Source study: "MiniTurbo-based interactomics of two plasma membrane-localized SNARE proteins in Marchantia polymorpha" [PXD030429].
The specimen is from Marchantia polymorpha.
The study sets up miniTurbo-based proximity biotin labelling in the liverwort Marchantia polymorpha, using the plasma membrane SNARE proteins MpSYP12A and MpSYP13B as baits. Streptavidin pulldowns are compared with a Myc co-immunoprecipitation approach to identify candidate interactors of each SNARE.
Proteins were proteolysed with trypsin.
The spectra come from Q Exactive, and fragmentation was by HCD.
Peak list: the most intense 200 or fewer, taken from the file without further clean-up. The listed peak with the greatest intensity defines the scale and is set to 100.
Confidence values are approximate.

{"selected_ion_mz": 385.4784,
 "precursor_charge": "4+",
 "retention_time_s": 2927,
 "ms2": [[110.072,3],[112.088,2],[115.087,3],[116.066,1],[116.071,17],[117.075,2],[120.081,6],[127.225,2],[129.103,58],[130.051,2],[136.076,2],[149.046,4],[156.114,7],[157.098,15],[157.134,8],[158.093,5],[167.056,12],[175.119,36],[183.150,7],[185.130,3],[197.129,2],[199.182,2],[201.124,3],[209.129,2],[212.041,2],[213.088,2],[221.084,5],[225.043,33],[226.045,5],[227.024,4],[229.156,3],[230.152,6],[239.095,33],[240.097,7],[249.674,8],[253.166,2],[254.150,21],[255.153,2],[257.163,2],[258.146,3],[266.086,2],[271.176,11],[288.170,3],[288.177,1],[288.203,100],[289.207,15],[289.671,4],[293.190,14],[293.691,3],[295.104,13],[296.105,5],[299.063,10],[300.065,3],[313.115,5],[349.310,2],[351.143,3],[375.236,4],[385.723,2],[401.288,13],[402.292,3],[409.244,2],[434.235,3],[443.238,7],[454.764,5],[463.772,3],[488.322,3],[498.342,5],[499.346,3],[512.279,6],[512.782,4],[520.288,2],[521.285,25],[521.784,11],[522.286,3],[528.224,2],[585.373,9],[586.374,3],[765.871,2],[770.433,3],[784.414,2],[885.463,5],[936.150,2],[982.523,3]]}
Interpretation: GVTKKPDLSDPILR
Confidence: 0.99
Modifications: none; Molecular formula: C68H119N19O21; Calculated mass: 1537.8828 Da; Precursor mass error: +1.1 ppm; Cleavages seen: 7 of 13; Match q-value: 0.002; Source protein: Cytochrome b6-f complex subunit 4 (petD, P06250); Residues: 2-15; Taxon: Marchantia polymorpha; Measured neutral mass: 1537.884 Da; Residues the ladder does not order: G1-V2, K4-S9
Labelled peaks: 288.203 y2, 129.103 a2, 175.119 y1, 521.285 b10 2+, 289.207 y2 isotope, 157.098 b2, 401.288 y3, 271.176 y2-NH3, 521.784 b10 2+ isotope, 249.674 y4 2+, 512.279 b10-H2O 2+, 230.152 a3, 498.342 y4, 158.093 y1-NH3, 454.764 b9-H2O 2+, 512.782 b10-H2O 2+ isotope, 522.286 b10 2+ 2nd isotope, 258.146 b3, 402.292 y3 isotope, 499.346 y4 isotope, 201.124 internal VT, 463.772 b9 2+, 213.088 internal PD, 112.088 R-NH3 immonium